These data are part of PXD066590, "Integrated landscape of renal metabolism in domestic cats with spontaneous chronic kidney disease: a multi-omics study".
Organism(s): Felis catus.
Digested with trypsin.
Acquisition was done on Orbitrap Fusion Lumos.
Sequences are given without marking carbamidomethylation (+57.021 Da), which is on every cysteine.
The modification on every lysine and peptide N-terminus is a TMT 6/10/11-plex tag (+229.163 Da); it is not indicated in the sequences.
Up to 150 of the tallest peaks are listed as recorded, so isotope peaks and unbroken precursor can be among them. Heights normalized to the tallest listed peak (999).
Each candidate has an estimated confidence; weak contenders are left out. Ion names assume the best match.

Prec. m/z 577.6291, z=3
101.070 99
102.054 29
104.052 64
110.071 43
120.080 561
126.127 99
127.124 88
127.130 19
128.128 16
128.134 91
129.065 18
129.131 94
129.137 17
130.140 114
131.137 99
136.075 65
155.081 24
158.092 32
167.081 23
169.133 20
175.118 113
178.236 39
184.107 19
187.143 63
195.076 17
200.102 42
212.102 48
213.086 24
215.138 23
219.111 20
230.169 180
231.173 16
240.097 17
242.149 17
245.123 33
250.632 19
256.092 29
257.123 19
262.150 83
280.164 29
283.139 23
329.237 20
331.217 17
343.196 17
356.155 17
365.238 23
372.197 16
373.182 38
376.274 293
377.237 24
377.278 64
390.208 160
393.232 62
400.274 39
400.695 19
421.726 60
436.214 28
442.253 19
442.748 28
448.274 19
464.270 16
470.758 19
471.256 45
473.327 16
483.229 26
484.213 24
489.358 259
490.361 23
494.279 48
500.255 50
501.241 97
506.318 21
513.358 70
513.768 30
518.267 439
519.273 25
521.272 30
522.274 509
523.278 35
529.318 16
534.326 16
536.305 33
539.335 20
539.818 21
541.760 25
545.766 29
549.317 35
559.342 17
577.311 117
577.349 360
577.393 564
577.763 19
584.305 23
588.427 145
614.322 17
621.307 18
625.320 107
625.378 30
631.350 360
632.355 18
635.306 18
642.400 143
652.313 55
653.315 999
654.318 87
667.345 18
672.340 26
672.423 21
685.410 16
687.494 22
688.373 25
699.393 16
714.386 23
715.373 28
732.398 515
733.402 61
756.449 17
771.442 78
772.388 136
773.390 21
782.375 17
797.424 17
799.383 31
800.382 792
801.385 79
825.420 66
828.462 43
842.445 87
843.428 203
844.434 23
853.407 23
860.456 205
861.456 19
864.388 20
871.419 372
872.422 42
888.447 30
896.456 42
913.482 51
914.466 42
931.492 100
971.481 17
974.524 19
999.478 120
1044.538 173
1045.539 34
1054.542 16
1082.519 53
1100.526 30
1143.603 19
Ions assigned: y1 +R 175.118 | y2 +S 262.150 | y3 +Q 390.208 | y4 +Q 518.267 | y5 +L 631.350 | y6 +T 732.398 | y7 +Q 860.456 | y8 +A 931.492 | b1 +Y 393.232 | b2 +E 522.274 | b3 +M 653.315 | b4 +F 800.382 | b5 +A 871.419 | b6 +Q 999.478 | b7 +T 1100.526 | y1-NH3 158.092 | y2-NH3 245.123 | y3-H2O 372.197 | y3-NH3 373.182 | y4-H2O 500.255 | y4-NH3 501.241 | y4-H2O 2+ 250.632 | y5-NH3 614.322 | y6-H2O 714.386 | y6-NH3 715.373 | y7-H2O 842.445 | y7-NH3 843.428 | y7-H2O 2+ 421.726 | y8-H2O 913.482 | y8-NH3 914.466 | b3-H2O 635.306 | b4-H2O 782.375 | b5-H2O 853.407 | b7-H2O 1082.519 | a1 365.238 | a2 494.279 | a3 625.320 | a4 772.388 | a6 971.481 | int. TL-CO 187.143 | int. AQ 200.102 | int. TL 215.138 | int. FA 219.111 | int. LQ 242.149 | int. QQ 257.123 | int. QTL 343.196 | int. QTLQ 471.256 | imm Q 101.070 | imm E 102.054 | imm M 104.052 | imm F 120.080 | imm Y 136.075 | cleaved tag 230.169 | tag reporter 126.127 | tag reporter 127.124 | tag reporter 127.130 | tag reporter 128.128 | tag reporter 128.134 | tag reporter 129.131 | tag reporter 129.137 | tag reporter 130.140 | tag reporter 131.137 | cleaved tag M+1 231.173 | y4 M+1 519.273 | b2 M+1 523.278 | y5 M+1 632.355 | b3 M+1 654.318 | y6 M+1 733.402 | a4 M+1 773.390 | b4 M+1 801.385 | y7-NH3 M+1 844.434 | y7 M+1 861.456 | b5 M+1 872.422
Ranked matches:
  YEMFAQTLQQSR (0.99)
PTMs: only the fixed ones; Theoretical neutral mass: 1729.8660 Da; Error: -0.3 ppm; Share of listed intensity explained: 68%; Bonds covered: 11 of 11; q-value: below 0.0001; Precursor neutral mass: 1729.865 Da; Residues the ladder does not order: none